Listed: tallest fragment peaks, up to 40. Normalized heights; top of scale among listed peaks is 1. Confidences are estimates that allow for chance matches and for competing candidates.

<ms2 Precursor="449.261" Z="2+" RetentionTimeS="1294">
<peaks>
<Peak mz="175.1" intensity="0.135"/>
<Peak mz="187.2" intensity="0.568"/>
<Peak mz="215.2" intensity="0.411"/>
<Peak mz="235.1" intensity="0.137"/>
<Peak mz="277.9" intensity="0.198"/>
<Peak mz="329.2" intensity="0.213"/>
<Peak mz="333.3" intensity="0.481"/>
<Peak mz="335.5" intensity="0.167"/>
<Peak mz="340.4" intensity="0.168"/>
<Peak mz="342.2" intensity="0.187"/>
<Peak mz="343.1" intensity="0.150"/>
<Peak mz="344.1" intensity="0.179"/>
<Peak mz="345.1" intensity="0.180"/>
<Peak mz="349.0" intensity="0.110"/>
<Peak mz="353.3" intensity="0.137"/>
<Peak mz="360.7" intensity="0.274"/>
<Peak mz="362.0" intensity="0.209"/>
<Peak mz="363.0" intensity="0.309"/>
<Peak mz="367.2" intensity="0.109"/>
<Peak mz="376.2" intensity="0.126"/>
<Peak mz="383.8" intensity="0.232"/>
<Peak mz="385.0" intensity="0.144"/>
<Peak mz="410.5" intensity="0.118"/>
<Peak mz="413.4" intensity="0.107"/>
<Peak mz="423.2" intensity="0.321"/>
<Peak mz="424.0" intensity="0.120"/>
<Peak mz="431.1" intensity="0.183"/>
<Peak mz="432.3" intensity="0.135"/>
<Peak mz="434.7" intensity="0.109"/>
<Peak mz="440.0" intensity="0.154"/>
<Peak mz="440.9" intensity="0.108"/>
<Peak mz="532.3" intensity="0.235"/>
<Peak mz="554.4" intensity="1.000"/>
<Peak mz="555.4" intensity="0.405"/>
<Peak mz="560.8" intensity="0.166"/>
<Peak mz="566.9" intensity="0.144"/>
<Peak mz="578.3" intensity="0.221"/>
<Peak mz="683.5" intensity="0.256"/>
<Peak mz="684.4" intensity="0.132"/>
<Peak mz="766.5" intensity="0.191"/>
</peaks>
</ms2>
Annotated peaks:
mz,ion
175.1,y1
329.2,y3
554.4,y5
277.9,y5++
683.5,y6
342.2,y6++
215.2,b2
344.1,b3
423.2,b4-H2O
187.2,a2
555.4,y5 isotope
684.4,y6 isotope
Suggested sequence: TLEPKPGR 95%
Chemical formula: C39H68N12O12; Theoretical neutral mass: 896.5080 Da; Matched intensity: 45%; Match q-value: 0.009; Residues the ladder does not order: T1-L2, P4-K5, P6-G7

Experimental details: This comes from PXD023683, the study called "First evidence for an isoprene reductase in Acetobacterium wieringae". The sample: organism: enrichment culture (Acetobacterium wieringae and Comamonas sp.); material: cells; medium: H2/bicarbonate minimal medium; treatment: no isoprene; time: 10 days. The peptides come from proteins digested with trypsin. Fragmentation was carried out by HCD, with Orbitrap Fusion Lumos as the instrument. Fragment m/z values are accurate only to about 0.5.